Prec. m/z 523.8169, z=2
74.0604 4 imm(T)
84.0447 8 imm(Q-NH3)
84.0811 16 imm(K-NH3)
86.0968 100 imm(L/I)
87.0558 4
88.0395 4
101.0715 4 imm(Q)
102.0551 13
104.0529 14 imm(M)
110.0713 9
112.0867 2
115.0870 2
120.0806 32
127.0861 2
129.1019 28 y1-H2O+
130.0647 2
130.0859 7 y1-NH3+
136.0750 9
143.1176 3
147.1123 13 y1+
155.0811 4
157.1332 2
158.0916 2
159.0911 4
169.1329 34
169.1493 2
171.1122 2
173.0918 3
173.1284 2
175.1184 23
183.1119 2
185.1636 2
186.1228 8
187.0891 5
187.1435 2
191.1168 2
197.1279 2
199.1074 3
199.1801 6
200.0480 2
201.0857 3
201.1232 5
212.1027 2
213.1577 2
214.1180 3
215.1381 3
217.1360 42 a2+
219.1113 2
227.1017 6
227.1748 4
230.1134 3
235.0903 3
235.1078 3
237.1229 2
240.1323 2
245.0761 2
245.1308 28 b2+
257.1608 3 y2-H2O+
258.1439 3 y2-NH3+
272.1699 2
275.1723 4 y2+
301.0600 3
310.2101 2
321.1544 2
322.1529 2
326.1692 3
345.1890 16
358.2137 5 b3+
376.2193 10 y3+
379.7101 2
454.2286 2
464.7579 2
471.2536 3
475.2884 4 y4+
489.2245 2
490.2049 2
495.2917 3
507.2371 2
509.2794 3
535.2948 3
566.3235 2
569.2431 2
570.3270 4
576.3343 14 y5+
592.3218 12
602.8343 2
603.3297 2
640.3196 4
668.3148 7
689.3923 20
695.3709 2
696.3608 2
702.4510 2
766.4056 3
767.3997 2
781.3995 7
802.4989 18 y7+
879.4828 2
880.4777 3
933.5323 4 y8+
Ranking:
#1 LMILTVTQK, probability 0.99
Calculated mass: 1045.6206 Da; Precursor mass error: -1.2 ppm; Matched intensity: 47%; Bonds covered: 8 of 8; Neutral mass: 1045.619 Da; Residues the ladder does not order: none
Likely also present: LCSAHGVLVPGGFGVR, charge 3, m/z 523.62; its peaks: y1+ 175.1184, y5+ 535.2948, y6+ 592.3218, b7+ 668.3148, b8+ 781.3995

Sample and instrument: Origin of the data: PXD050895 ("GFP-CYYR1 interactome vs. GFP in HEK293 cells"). Organism of origin: Homo sapiens. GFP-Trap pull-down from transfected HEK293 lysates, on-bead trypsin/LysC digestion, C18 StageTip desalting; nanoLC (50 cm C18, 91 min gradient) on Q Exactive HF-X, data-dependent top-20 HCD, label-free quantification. Experimental condition: strain: HEK293; material: cell lysate; extract: GFP-Trap affinity pull-down. Proteolysis was carried out with trypsin. The instrument was Q Exactive HF-X, and the fragmentation method was HCD.